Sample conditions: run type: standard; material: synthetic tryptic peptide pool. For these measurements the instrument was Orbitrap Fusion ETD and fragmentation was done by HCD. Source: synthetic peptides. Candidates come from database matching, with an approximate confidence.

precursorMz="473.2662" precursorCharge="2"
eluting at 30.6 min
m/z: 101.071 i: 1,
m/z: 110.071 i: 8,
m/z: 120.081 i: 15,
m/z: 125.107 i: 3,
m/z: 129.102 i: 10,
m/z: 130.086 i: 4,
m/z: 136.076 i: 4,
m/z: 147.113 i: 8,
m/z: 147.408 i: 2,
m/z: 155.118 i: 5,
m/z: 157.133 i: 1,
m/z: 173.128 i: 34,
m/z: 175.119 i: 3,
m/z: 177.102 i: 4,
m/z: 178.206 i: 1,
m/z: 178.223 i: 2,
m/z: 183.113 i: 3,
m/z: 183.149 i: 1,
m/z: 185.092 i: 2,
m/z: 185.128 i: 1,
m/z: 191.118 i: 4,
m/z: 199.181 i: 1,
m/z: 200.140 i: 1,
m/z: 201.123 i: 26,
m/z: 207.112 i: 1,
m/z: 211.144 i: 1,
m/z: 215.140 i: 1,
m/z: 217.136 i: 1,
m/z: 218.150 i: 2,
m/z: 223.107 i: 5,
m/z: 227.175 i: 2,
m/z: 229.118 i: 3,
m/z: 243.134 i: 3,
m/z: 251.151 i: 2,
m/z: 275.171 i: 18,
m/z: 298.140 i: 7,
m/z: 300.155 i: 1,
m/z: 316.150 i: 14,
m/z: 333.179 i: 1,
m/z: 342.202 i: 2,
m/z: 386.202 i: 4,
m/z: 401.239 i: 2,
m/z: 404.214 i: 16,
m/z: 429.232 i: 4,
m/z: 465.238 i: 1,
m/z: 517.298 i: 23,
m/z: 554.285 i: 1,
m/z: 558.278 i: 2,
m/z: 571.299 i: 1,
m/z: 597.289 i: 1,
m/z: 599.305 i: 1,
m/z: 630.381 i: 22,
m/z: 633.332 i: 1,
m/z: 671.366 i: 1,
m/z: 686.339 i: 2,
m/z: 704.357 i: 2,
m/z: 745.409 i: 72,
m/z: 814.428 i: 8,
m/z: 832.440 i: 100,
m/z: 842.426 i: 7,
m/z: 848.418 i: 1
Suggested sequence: LSDLLEGAK
Confidence: 99%
Modified residues: none | Elemental formula: C41H72N10O15 | Monoisotopic mass: 944.5179 Da | Measured neutral mass: 944.518 Da | Order not shown by the fragments: none
Fragment annotation: y1-H2O (129.10), y1-NH3 (130.09), y1 (147.11), a2 (173.13), b2-H2O (183.11), int. LL-CO (199.18), y2-H2O (200.14), b2 (201.12), int. LE-CO (215.14), y2 (218.15), int. LL (227.18), int. DL (229.12), int. LE (243.13), y3 (275.17), b3-H2O (298.14), int. LEG (300.16), b3 (316.15), int. DLL (342.20), y4-H2O (386.20), a4 (401.24), y4 (404.21), b4 (429.23), y5 (517.30), y6 (630.38), b6 (671.37), y7 (745.41), y8-H2O (814.43), y8 (832.44)